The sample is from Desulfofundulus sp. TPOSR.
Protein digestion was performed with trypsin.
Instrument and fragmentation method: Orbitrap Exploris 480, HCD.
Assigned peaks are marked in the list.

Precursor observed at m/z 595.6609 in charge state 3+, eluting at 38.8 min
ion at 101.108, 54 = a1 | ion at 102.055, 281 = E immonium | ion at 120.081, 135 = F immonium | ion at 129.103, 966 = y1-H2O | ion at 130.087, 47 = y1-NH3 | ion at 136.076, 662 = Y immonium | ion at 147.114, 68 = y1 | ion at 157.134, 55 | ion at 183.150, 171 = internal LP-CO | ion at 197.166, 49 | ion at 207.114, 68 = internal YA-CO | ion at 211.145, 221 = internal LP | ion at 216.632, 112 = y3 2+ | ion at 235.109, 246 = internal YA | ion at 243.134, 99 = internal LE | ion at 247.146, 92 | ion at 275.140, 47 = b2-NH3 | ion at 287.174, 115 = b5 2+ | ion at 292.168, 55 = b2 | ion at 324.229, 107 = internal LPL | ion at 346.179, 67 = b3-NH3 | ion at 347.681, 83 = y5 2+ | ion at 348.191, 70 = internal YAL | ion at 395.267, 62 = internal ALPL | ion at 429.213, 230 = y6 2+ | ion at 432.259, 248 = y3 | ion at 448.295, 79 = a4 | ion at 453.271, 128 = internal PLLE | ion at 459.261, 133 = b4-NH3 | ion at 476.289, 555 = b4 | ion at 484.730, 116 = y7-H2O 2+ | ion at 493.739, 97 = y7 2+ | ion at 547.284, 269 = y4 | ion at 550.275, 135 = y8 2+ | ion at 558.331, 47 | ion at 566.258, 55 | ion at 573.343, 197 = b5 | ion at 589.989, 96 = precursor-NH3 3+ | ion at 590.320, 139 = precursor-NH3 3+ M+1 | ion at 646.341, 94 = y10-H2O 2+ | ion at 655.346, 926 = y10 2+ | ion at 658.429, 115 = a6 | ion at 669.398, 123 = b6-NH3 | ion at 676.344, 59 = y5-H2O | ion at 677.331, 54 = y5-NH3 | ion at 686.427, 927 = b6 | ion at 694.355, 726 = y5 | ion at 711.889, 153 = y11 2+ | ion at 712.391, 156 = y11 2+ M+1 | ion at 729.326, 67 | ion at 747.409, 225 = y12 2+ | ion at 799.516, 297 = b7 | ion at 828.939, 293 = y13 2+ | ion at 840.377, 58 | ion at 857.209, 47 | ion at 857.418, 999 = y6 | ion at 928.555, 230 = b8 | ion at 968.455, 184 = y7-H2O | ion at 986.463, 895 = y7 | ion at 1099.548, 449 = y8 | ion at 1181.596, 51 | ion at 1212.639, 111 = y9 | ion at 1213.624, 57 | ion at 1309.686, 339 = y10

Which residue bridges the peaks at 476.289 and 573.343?
They sit 97.054 apart, and that matches proline (P) (residue mass 97.053).

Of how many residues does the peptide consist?
14 residues long.

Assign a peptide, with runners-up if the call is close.
KYALPLLEYFDREK
Confidence in the match: firm

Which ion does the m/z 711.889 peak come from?
m/z 711.889 is labelled y11 2+, which refers to the last 11 residues (LPLLEYFDREK), charge 2+.